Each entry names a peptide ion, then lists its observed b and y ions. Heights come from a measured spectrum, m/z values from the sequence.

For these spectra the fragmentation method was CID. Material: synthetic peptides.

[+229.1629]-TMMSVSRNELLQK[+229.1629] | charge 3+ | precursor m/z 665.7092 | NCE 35
331.2179 [212] [b(1)]
376.2757 [636] [y(1)]
462.2584 [182] [b(2)]
487.2976 [242] [y(6)^2]
504.3343 [636] [y(2)]
511.7699 [424] [b(7)^2]
565.3481 [91] [y(7)^2]
568.7913 [151] [b(8)^2]
593.2988 [182] [b(3)]
608.8642 [91] [y(8)^2]
617.4184 [726] [y(3)]
633.3126 [999] [b(9)^2]
658.3984 [121] [y(9)^2]
680.3309 [121] [b(4)]
689.8547 [182] [b(10)^2]
701.9144 [303] [y(10)^2]
730.5024 [666] [y(4)]
746.3967 [363] [b(11)^2]
767.4346 [363] [y(11)^2]
779.3993 [272] [b(5)]
859.5450 [121] [y(5)]
866.4313 [182] [b(6)]
973.5880 [242] [y(6)]
1491.7861 [30] [b(11)]

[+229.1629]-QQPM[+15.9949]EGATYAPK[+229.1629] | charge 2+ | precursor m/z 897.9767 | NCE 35
358.2288 [200] [b(1)]
376.2757 [130] [y(1)]
473.3285 [999] [y(2)]
486.2874 [440] [b(2)]
544.3656 [160] [y(3)]
655.3366 [30] [y(10)^2]
707.4290 [130] [y(4)]
730.3755 [20] [b(4)]
808.4766 [150] [y(5)]
859.4181 [140] [b(5)]
879.5137 [180] [y(6)]
916.4396 [20] [b(6)]
936.5352 [220] [y(7)]
987.4767 [80] [b(7)]
1065.5778 [50] [y(8)]
1088.5244 [80] [b(8)]
1251.5876 [140] [b(9)]
1309.6660 [360] [y(10)]
1322.6249 [539] [b(10)]
1419.6776 [20] [b(11)]
1437.7245 [40] [y(11)]

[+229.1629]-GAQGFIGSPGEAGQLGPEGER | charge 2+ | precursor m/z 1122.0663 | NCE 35
358.2288 [60] [b(2)]
361.1830 [100] [y(3)]
486.2874 [190] [b(3)]
543.3088 [240] [b(4)]
587.2784 [80] [y(5)]
644.2998 [230] [y(6)]
690.3773 [679] [b(5)]
692.3286 [30] [y(14)^2]
757.3839 [130] [y(7)]
777.3813 [10] [y(16)^2]
803.4613 [519] [b(6)]
860.4828 [350] [b(7)]
879.4263 [10] [y(18)^2]
885.4424 [40] [y(8)]
942.4639 [200] [y(9)]
943.4556 [80] [y(19)^2]
947.5148 [649] [b(8)]
1013.5010 [549] [y(10)]
1044.5675 [30] [b(9)]
1101.5890 [40] [b(10)]
1142.5437 [50] [y(11)]
1199.5651 [90] [y(12)]
1230.6316 [330] [b(11)]
1296.6179 [999] [y(13)]
1301.6687 [130] [b(12)]
1358.6902 [60] [b(13)]
1383.6499 [210] [y(14)]
1440.6714 [829] [y(15)]
1486.7488 [160] [b(14)]
1553.7554 [290] [y(16)]
1599.8329 [160] [b(15)]
1656.8542 [80] [b(16)]
1700.8239 [70] [y(17)]
1757.8453 [170] [y(18)]
1882.9497 [120] [b(18)]
1885.9039 [40] [y(19)]
1956.9410 [30] [y(20)]

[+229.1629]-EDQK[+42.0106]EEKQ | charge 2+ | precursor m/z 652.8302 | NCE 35
275.1714 [100] [y(2)]
352.1847 [10] [y(5)^2]
359.2128 [40] [b(1)]
386.7056 [120] [b(4)^2]
404.2140 [110] [y(3)]
416.2140 [20] [y(6)^2]
451.2269 [60] [b(5)^2]
473.7274 [30] [y(7)^2]
474.2397 [999] [b(2)]
515.7482 [60] [b(6)^2]
533.2566 [130] [y(4)]
579.7957 [410] [b(7)^2]
602.2983 [450] [b(3)]
703.3621 [70] [y(5)]
772.4039 [370] [b(4)]
831.4207 [140] [y(6)]
901.4465 [739] [b(5)]
946.4476 [40] [y(7)]
1030.4890 [999] [b(6)]
1158.5840 [280] [b(7)]

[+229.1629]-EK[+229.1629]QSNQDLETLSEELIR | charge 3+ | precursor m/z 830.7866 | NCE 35
359.2128 [30] [b(1)]
401.2871 [50] [y(3)]
422.7683 [40] [b(3)^2]
466.2843 [20] [b(4)^2]
523.3057 [100] [b(5)^2]
530.3297 [80] [y(4)]
587.3350 [110] [b(6)^2]
644.8485 [999] [b(7)^2]
659.3723 [40] [y(5)]
701.3906 [150] [b(8)^2]
716.4707 [20] [b(2)]
746.4043 [140] [y(6)]
765.9119 [170] [b(9)^2]
816.4357 [90] [b(10)^2]
859.4883 [80] [y(7)]
872.9777 [80] [b(11)^2]
916.4937 [60] [b(12)^2]
931.5613 [10] [b(4)]
960.5360 [150] [y(8)]
981.0150 [70] [b(13)^2]
1045.6042 [200] [b(5)]
1066.5735 [70] [y(16)^2]
1089.5786 [120] [y(9)]
1102.0784 [90] [b(15)^2]
1158.6204 [110] [b(16)^2]
1173.6628 [10] [b(6)]
1202.6627 [230] [y(10)]
1288.6897 [10] [b(7)]
1317.6897 [50] [y(11)]
1445.7482 [10] [y(12)]
1646.8231 [10] [y(14)]

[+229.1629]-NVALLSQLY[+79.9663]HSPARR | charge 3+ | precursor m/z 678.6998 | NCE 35
293.6746 [90] [y(5)^2]
331.2201 [50] [y(2)]
344.2131 [250] [b(1)]
362.2041 [280] [y(6)^2]
402.2572 [30] [y(3)]
443.2816 [180] [b(2)]
483.7189 [100] [y(7)^2]
499.3099 [579] [y(4)]
514.3187 [460] [b(3)]
540.2609 [140] [y(8)^2]
586.3420 [440] [y(5)]
604.2902 [130] [y(9)^2]
627.4027 [999] [b(4)]
704.3483 [90] [y(11)^2]
723.4009 [120] [y(6)]
724.8787 [190] [b(10)^2]
740.4868 [569] [b(5)]
760.8903 [310] [y(12)^2]
768.3947 [480] [b(11)^2]
796.4089 [170] [y(13)^2]
816.9210 [60] [b(12)^2]
827.5188 [210] [b(6)]
845.9431 [110] [y(14)^2]
852.4396 [150] [b(13)^2]
930.4902 [999] [b(14)^2]
955.5774 [240] [b(7)]
966.4305 [270] [y(7)]
1068.6615 [160] [b(8)]
1079.5146 [60] [y(8)]
1207.5732 [10] [y(9)]
1294.6052 [60] [y(10)]
1311.6912 [220] [b(9)]
1448.7500 [20] [b(10)]

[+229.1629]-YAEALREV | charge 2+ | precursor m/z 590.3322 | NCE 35
247.1288 [20] [y(2)]
393.2336 [330] [b(1)]
394.2191 [50] [y(7)^2]
403.2299 [40] [y(3)]
464.2707 [270] [b(2)]
467.2714 [999] [b(6)^2]
516.3140 [50] [y(4)]
531.7927 [529] [b(7)^2]
587.3511 [40] [y(5)]
593.3132 [70] [b(3)]
664.3503 [509] [b(4)]
716.3937 [110] [y(6)]
777.4344 [360] [b(5)]
787.4308 [400] [y(7)]

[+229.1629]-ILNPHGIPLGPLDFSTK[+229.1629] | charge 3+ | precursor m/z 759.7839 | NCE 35
343.2543 [20] [b(1)]
376.2757 [40] [y(1)]
402.7501 [130] [b(5)^2]
431.2608 [769] [b(6)^2]
456.3383 [30] [b(2)]
477.3234 [50] [y(2)]
487.8029 [629] [b(7)^2]
518.7974 [40] [y(7)^2]
536.3292 [30] [b(8)^2]
547.3082 [100] [y(8)^2]
564.3555 [230] [y(3)]
570.3813 [310] [b(3)]
592.8713 [300] [b(9)^2]
603.8502 [10] [y(9)^2]
621.3820 [200] [b(10)^2]
652.3766 [999] [y(10)^2]
667.4340 [30] [b(4)]
669.9084 [20] [b(11)^2]
708.9186 [40] [y(11)^2]
711.4238 [270] [y(4)]
726.4504 [180] [b(12)^2]
737.4294 [40] [y(12)^2]
783.9639 [160] [b(13)^2]
804.4929 [120] [b(5)]
805.9588 [40] [y(13)^2]
826.4508 [110] [y(5)]
854.4852 [40] [y(14)^2]
857.4981 [130] [b(14)^2]
861.5144 [80] [b(6)]
901.0141 [90] [b(15)^2]
939.5349 [10] [y(6)]
974.5984 [599] [b(7)]
1036.5876 [270] [y(7)]
1093.6091 [180] [y(8)]
1206.6931 [40] [y(9)]
1241.7567 [30] [b(10)]
1303.7460 [380] [y(10)]
1473.8514 [10] [y(12)]

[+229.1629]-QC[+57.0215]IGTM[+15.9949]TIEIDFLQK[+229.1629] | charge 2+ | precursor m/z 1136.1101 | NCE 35
376.2757 [125] [y(1)]
504.3343 [250] [y(2)]
518.2595 [250] [b(2)]
617.4184 [125] [y(3)]
631.3435 [250] [b(3)]
688.3650 [125] [b(4)]
764.4868 [999] [y(4)]
789.4127 [250] [b(5)]
879.5137 [375] [y(5)]
992.5978 [375] [y(6)]
1121.6404 [250] [y(7)]
1234.7245 [125] [y(8)]
1279.6224 [125] [b(9)]
1335.7721 [250] [y(9)]
1392.7064 [125] [b(10)]
1507.7334 [375] [b(11)]
1640.8767 [125] [y(12)]

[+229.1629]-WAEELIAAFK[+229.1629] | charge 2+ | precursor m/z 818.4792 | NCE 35
376.2757 [300] [y(1)]
416.2495 [260] [b(1)]
487.2866 [200] [b(2)]
510.8182 [20] [y(7)^2]
523.3442 [460] [y(2)]
594.3813 [549] [y(3)]
616.3292 [420] [b(3)]
665.4184 [999] [y(4)]
745.3718 [629] [b(4)]
778.5024 [549] [y(5)]
858.4559 [719] [b(5)]
891.5865 [350] [y(6)]
971.5400 [719] [b(6)]
1020.6291 [350] [y(7)]
1042.5770 [539] [b(7)]
1113.6141 [410] [b(8)]
1149.6716 [260] [y(8)]
1220.7089 [410] [y(9)]
1260.6826 [130] [b(9)]

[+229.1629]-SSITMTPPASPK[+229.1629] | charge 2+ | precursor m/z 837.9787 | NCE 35
317.2022 [40] [b(1)]
376.2757 [130] [y(1)]
404.2343 [100] [b(2)]
413.2552 [20] [y(6)^2]
473.3285 [450] [y(2)]
517.3184 [180] [b(3)]
560.3605 [150] [y(3)]
618.3660 [290] [b(4)]
631.3976 [80] [y(4)]
728.4504 [170] [y(5)]
749.4065 [500] [b(5)]
825.5032 [999] [y(6)]
850.4542 [749] [b(6)]
926.5508 [280] [y(7)]
947.5070 [10] [b(7)]
1057.5913 [100] [y(8)]
1115.5968 [80] [b(9)]
1158.6390 [170] [y(9)]
1202.6288 [160] [b(10)]
1271.7230 [30] [y(10)]
1358.7551 [20] [y(11)]

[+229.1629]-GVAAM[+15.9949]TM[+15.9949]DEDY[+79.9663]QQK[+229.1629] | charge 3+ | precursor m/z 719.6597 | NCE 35
287.1917 [50] [b(1)]
316.7001 [50] [y(3)^2]
376.2757 [999] [y(1)]
386.2601 [90] [b(2)]
438.2149 [40] [y(4)^2]
457.2972 [210] [b(3)]
495.7284 [160] [y(5)^2]
504.3343 [609] [y(2)]
528.3343 [210] [b(4)]
560.2497 [150] [y(6)^2]
617.7632 [350] [y(7)^2]
632.3929 [470] [y(3)]
675.3697 [569] [b(5)]
691.2808 [310] [y(8)^2]
741.8047 [80] [y(9)^2]
776.4174 [130] [b(6)]
815.3224 [50] [y(10)^2]
850.8409 [50] [y(11)^2]
875.4225 [170] [y(4)]
923.4528 [350] [b(7)]
935.8937 [30] [y(13)^2]
990.4495 [250] [y(5)]
1038.4797 [200] [b(8)]
1167.5223 [230] [b(9)]
1234.5190 [50] [y(7)]
1282.5493 [130] [b(10)]
1525.5790 [100] [b(11)]

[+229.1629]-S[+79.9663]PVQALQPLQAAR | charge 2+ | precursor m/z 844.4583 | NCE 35
317.1932 [50] [y(3)]
328.1979 [10] [y(6)^2]
397.1686 [370] [b(1)]
445.2518 [20] [y(4)]
448.7693 [10] [y(8)^2]
558.3358 [20] [y(5)]
593.2897 [100] [b(3)]
655.3886 [380] [y(6)]
721.3483 [290] [b(4)]
783.4471 [190] [y(7)]
792.3854 [100] [b(5)]
896.5312 [160] [y(8)]
905.4695 [130] [b(6)]
967.5684 [280] [y(9)]
1033.5281 [270] [b(7)]
1095.6270 [150] [y(10)]
1194.6953 [20] [y(11)]
1243.6649 [20] [b(9)]
1291.7480 [999] [y(12)]
1371.7235 [20] [b(10)]
1442.7606 [10] [b(11)]
1513.7977 [20] [b(12)]